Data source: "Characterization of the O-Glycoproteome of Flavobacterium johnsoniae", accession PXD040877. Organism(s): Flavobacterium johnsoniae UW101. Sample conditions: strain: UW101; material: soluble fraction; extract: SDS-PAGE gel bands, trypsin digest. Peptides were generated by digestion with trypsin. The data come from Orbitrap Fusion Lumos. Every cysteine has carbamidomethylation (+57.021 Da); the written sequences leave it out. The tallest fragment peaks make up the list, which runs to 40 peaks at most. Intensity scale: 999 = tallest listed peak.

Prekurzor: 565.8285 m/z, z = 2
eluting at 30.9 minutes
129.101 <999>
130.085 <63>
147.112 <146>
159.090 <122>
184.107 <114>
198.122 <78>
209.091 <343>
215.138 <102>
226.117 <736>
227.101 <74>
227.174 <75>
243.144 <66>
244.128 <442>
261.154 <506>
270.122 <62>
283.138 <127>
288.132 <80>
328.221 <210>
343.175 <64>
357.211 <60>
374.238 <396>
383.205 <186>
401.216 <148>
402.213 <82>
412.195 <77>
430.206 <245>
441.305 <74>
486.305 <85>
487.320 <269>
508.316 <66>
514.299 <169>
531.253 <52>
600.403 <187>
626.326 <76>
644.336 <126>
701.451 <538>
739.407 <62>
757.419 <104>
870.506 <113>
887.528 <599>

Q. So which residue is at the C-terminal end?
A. Lysine, written K.

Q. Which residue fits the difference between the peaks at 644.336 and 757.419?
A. Gap: 113.083 | Match: leucine or isoleucine (L/I) | Residue mass: 113.084

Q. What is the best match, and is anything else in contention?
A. DKWTIIINK - 99%

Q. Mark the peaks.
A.
m/z 129.101: y1-H2O
m/z 130.085: y1-NH3
m/z 147.112: y1
m/z 159.090: immonium W
m/z 215.138: internal-TI
m/z 226.117: b2-H2O
m/z 227.101: b2-NH3
m/z 227.174: internal-II
m/z 243.144: y2-H2O
m/z 244.128: b2
m/z 261.154: y2
m/z 270.122: internal-WT-H2O
m/z 288.132: internal-WT
m/z 328.221: internal-TII
m/z 357.211: y3-NH3
m/z 374.238: y3
m/z 383.205: internal-WTI-H2O
m/z 401.216: internal-WTI
m/z 402.213: a3
m/z 412.195: b3-H2O
m/z 430.206: b3
m/z 441.305: internal-TIII
m/z 487.320: y4
m/z 508.316: y8++
m/z 514.299: internal-WTII
m/z 531.253: b4
m/z 600.403: y5
m/z 626.326: b5-H2O
m/z 644.336: b5
m/z 701.451: y6
m/z 739.407: b6-H2O
m/z 757.419: b6
m/z 870.506: b7
m/z 887.528: y7

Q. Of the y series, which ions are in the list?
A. y1, y2, y3, y4, y5, y6, y7 and y8.

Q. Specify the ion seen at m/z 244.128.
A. m/z: 244.128 | Ion: b2 | Description: the first 2 residues (DK), charge 1+

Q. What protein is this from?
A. DUF2911 domain-containing protein (Fjoh_4199, A5FC63), residues 117 to 125.